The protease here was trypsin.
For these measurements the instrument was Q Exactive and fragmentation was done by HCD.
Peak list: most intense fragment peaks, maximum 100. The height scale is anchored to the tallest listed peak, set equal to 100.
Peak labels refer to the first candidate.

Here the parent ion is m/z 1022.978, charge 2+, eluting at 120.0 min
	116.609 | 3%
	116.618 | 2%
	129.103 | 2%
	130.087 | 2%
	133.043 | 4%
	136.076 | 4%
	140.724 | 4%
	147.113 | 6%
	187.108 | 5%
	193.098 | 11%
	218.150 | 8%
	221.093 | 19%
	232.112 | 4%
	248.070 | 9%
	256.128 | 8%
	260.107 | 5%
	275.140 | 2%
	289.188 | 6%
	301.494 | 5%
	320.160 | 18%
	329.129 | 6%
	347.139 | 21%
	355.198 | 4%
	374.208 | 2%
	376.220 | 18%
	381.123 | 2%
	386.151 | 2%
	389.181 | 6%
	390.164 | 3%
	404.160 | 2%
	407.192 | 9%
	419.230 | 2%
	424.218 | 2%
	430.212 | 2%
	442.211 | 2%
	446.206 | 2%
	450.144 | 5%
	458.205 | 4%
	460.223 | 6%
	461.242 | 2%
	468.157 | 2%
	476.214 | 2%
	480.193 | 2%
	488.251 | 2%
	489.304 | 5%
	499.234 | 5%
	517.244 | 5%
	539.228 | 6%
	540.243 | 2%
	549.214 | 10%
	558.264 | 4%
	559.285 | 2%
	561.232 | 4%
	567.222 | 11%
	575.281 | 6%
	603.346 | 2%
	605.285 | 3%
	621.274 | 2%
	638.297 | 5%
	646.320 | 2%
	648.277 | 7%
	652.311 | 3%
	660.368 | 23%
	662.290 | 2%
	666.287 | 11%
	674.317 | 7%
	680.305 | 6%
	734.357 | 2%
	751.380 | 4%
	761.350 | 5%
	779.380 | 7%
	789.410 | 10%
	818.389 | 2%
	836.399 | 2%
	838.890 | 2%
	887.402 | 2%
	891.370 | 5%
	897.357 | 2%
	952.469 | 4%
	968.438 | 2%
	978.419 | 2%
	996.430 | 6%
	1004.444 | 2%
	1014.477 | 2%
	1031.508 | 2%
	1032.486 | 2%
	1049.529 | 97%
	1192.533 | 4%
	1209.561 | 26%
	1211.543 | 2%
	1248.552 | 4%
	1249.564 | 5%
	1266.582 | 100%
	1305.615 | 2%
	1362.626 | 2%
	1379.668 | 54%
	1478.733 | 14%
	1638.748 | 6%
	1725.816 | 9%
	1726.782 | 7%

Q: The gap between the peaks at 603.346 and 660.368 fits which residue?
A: The distance between the peaks is 57.022, which fits the residue mass of glycine (G), 57.021.

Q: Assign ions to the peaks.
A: 147.113 [y(1) +K] | 218.150 [y(2) +A] | 289.188 [y(3) +A] | 376.220 [y(4) +S] | 489.304 [y(5) +I] | 603.346 [y(6) +N] | 660.368 [y(7) +G] | 789.410 [y(8) +E] | 952.469 [y(9) +Y] | 1049.529 [y(10) +P] | 1209.561 [y(11) +C(cam)] | 605.285 [y(11)(2+)] | 1266.582 [y(12) +G] | 1379.668 [y(13) +L] | 1478.733 [y(14) +V] | 221.093 [b(2) +GY] | 320.160 [b(3) +V] | 407.192 [b(4) +S] | 567.222 [b(5) +C(cam)] | 666.287 [b(6) +V] | 779.380 [b(7) +L] | 836.399 [b(8) +G] | 996.430 [b(9) +C(cam)] | 129.103 [y(1)-H2O] | 130.087 [y(1)-NH3] | 1031.508 [y(10)-H2O] | 1192.533 [y(11)-NH3] | 1249.564 [y(12)-NH3] | 1362.626 [y(13)-NH3] | 389.181 [b(4)-H2O] | 549.214 [b(5)-H2O] | 648.277 [b(6)-H2O] | 818.389 [b(8)-H2O] | 978.419 [b(9)-H2O] | 193.098 [a(2)] | 539.228 [a(5)] | 638.297 [a(6)] | 751.380 [a(7)] | 968.438 [a(9)] | 187.108 [int. VS] | 232.112 [int. C(cam)V-CO] | 248.070 [int. SC(cam)] | 260.107 [int. C(cam)V] | 329.129 [int. VSC(cam)-H2O] | 347.139 [int. VSC(cam)] | 390.164 [int. PYE] | 430.212 [int. C(cam)VLG] | 446.206 [int. VSC(cam)V] | 460.223 [int. SC(cam)VL] | 561.232 [int. PYEGN] | 674.317 [int. PYEGNI] | 133.043 [C(cam) immonium] | 136.076 [Y immonium]

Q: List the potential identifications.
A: GYVSC(cam)VLGC(cam)PYEGNISAAK [very strong, 99%]